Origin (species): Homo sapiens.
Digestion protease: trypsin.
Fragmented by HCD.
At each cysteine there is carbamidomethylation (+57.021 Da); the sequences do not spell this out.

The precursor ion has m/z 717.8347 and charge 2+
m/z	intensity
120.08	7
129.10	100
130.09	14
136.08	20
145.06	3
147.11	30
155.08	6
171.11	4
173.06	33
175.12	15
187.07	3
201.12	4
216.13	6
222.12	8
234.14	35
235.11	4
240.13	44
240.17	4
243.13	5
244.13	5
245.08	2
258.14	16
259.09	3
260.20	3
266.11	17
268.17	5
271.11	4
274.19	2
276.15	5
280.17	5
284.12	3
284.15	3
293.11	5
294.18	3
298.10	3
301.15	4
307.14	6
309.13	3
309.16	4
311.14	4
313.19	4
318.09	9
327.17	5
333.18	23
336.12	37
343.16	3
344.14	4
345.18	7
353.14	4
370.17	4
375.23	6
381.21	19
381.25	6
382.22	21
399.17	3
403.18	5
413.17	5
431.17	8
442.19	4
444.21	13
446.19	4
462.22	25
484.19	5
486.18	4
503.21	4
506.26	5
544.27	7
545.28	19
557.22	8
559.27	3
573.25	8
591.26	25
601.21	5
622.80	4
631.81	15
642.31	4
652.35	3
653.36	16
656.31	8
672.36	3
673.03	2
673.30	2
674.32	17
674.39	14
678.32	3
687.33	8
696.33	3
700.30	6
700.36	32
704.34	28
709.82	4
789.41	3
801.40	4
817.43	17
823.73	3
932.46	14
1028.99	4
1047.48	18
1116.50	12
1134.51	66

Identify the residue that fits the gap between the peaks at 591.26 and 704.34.
The difference is 113.08, which corresponds to leucine or isoleucine (L/I), residue mass 113.08.

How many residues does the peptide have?
Number of residues: 12.

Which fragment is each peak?
y1 +K 147.11 | y2 +E 276.15 | y3 +G 333.18 | y4 +E 462.22 | y5 +E 591.26 | y6 +L 704.34 | y7 +I 817.43 | y8 +D 932.46 | y9 +D 1047.48 | y10 +S 1134.51 | y11++ +K 631.81 | b1 +(carb)-E 173.06 | b2 +K 301.15 | b4 +SD 503.21 | y1-H2O 129.10 | y1-NH3 130.09 | y2-H2O 258.14 | y4-H2O 444.21 | y5-H2O 573.25 | y10-H2O 1116.50 | y11-H2O++ 622.80 | b2-NH3 284.12 | b3-H2O 370.17 | b4-NH3 486.18 | b5-NH3 601.21 | a1 145.06 | int. SDD 318.09 | int. DDI 344.14 | int. SDDI 431.17 | int. KSDD 446.19

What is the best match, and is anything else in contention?
* (carb)-EKSDDILEEGEK: almost certain

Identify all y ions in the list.
y1, y2, y3, y4, y5, y6, y7, y8, y9, y10 and y11.

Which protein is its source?
tRNA (guanine(27)-N(2))-dimethyltransferase (TRMT1L, Q7Z2T5), residues 335 to 346.

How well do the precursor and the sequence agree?
Theory gives m/z 717.8334; the error is then +1.9 ppm.

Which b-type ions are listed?
b1, b2 and b4.